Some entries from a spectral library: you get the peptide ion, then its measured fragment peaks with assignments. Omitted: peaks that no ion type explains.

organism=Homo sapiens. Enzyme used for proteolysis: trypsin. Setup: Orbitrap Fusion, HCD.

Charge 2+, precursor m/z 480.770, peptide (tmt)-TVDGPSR
[112.087, 2%] Imm-R-NH3
[158.092, 4%] y1-NH3
[175.119, 14%] y1
[230.170, 11%] intact tag
[245.125, 1%] y2-NH3
[303.223, 3%] a1
[331.218, 8%] b1
[342.177, 4%] y3-NH3
[359.203, 2%] y3
[398.215, 3%] y4-H2O
[399.198, 5%] y4-NH3
[402.292, 3%] a2
[412.275, 1%] b2-H2O
[416.225, 100%] y4
[430.286, 8%] b2
[471.764, 7%] p-H2O^2
[513.241, 2%] y5-H2O
[514.223, 2%] y5-NH3
[531.253, 8%] y5
[545.313, 78%] b3
[574.336, 2%] a4
[584.323, 1%] b4-H2O
[602.335, 22%] b4
[630.321, 4%] y6
[758.427, 3%] a6
[768.412, 2%] b6-H2O
[786.420, 5%] b6
Confidence in the match: almost certain, 98%

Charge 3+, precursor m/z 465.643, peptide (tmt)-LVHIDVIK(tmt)
[110.071, 50%] Imm-H
[187.108, 3%] internal DV-CO
[201.124, 2%] internal ID-CO
[215.102, 1%] internal DV
[223.155, 2%] internal HI-CO
[229.118, 6%] internal ID
[230.170, 17%] intact tag
[251.150, 1%] internal HI
[290.194, 54%] b3^2
[315.259, 5%] a1
[328.187, 2%] internal IDV
[343.254, 22%] b1
[346.737, 4%] b4^2
[359.249, 1%] y1-NH3
[366.177, 3%] internal HID
[376.276, 71%] y1
[404.250, 100%] b5^2
[414.328, 8%] a2
[442.323, 99%] b2
[453.784, 5%] b6^2
[477.303, 2%] y6^2
[489.360, 67%] y2
[551.387, 14%] a3
[579.382, 82%] b3
[588.429, 44%] y3
[685.445, 2%] y4-H2O
[686.435, 1%] y4-NH3
[692.465, 2%] b4
[703.456, 83%] y4
[807.494, 8%] b5
[816.541, 12%] y5
[906.564, 2%] b6
Confidence in the match: almost certain, 99%